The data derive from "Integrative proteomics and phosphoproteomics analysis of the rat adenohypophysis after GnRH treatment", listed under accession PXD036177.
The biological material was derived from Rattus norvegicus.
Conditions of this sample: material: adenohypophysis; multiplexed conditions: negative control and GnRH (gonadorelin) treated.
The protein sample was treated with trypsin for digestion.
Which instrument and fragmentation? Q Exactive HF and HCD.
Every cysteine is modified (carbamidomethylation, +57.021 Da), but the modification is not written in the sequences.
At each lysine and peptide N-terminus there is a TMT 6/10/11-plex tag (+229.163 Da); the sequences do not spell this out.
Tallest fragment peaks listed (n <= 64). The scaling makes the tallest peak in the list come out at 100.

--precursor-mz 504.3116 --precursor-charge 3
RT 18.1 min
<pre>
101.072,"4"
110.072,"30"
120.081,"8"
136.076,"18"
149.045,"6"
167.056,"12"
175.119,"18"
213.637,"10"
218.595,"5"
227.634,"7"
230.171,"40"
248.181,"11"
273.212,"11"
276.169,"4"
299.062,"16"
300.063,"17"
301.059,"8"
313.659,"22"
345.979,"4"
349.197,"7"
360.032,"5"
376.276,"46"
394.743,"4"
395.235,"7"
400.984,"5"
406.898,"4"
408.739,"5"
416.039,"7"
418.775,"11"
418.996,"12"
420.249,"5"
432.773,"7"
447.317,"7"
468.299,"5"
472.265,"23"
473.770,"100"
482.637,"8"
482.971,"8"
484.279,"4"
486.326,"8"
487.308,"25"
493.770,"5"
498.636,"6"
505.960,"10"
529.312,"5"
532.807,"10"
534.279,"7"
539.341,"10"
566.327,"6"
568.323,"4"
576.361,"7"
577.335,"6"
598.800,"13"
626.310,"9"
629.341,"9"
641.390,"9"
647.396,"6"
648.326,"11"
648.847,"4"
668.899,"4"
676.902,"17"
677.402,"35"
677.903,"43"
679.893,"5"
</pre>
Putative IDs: {"KNYAEAK": "40%", "another sequence or form": "60%"}
Precursor neutral mass: 1509.913 Da
Assigned peaks:
- Imm-Y, 136.076
- tag ion, 230.171
- y1, 376.276
- b3++, 432.773
- y2, 447.317
- b4++, 468.299
- p-NH3+++, 498.636
- b5++, 532.807
- b6++, 568.323
- y3, 576.361
- y4, 647.396